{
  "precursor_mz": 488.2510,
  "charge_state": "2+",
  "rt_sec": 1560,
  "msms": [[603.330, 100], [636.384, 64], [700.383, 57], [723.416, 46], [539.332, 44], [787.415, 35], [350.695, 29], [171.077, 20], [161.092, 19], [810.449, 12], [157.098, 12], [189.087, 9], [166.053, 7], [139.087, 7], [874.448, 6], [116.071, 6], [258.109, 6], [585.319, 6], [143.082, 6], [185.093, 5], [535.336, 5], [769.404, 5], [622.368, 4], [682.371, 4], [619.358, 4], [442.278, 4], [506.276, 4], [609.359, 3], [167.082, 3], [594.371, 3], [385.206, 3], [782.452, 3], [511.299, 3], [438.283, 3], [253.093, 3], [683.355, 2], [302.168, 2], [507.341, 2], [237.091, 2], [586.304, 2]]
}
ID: TSSPPRLAM[+15.9949], 0.99
Modifications: oxidation on M9
Chemical formula: C40H70N12O14S
Explained intensity: 91%
Bond coverage: 7 of 8
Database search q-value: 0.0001
Protein match: Transcriptional regulator ATRX (ATRX, P46100)
Protein positions: 32-40
Organism: Homo sapiens
Peak labels: {"603.33": "y(5)", "636.38": "y(6)-CH4SO", "700.38": "y(6)", "723.42": "y(7)-CH4SO", "539.33": "y(5)-CH4SO", "787.42": "y(7)", "350.70": "y(6)++", "171.08": "b(2)-H2O", "161.09": "a(2)", "810.45": "b(8)", "157.10": "int(SP-CO)", "189.09": "b(2)", "166.05": "y(1)", "874.45": "y(8)", "258.11": "b(3)-H2O", "185.09": "int(SP)", "535.34": "int(PPRLA)", "769.40": "y(7)-H2O", "442.28": "y(4)-CH4SO", "506.28": "y(4)", "167.08": "int(SP-H2O)", "385.21": "y(7)-H2O++", "782.45": "a(8)", "438.28": "int(PRLA)", "683.36": "y(6)-NH3", "302.17": "y(5)++", "237.09": "y(2)", "586.30": "y(5)-NH3"}

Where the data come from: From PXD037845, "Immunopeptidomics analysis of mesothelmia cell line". The sample was taken from Homo sapiens. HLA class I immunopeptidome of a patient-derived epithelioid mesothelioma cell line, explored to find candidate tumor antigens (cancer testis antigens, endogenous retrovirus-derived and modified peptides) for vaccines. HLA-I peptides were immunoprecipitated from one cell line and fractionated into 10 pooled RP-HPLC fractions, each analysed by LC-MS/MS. The experiment did not involve protease digestion of the sample. The peptides were measured on Orbitrap Fusion.